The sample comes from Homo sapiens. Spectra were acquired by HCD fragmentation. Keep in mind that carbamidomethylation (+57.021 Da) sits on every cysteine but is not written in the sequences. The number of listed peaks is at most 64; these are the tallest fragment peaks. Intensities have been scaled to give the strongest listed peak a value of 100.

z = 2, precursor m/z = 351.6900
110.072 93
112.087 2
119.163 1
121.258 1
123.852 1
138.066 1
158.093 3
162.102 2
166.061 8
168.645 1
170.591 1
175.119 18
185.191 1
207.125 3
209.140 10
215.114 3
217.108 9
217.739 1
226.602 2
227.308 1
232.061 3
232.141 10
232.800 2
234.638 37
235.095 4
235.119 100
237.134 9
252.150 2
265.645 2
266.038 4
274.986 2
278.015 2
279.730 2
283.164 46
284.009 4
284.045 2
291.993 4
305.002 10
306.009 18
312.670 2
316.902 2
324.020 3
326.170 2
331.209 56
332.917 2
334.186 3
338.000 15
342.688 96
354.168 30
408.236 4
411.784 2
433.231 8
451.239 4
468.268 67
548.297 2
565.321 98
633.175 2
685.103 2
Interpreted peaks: 175.119 = y1; 232.141 = y2; 331.209 = y3; 468.268 = y4; 234.638 = y4^2; 565.321 = y5; 283.164 = y5^2; 235.119 = b2; 158.093 = y1-17; 215.114 = y2-17; 451.239 = y4-17; 548.297 = y5-17; 217.108 = b2-18; 354.168 = b3-18; 207.125 = a2; 342.688 = p-18^2; 209.140 = int. HV-28; 237.134 = int. HV; 334.186 = int. PHV; 110.072 = imm. H; 112.087 = imm. R-17
Best candidate: HPHVGR - probable
Calculated monoisotopic mass: 701.3721 Da
Precursor mass error: -9.5 ppm
Explained intensity: 85%
Bonds covered: 5 of 5
Observed mass: 701.365 Da
Residues whose order the peaks leave open: none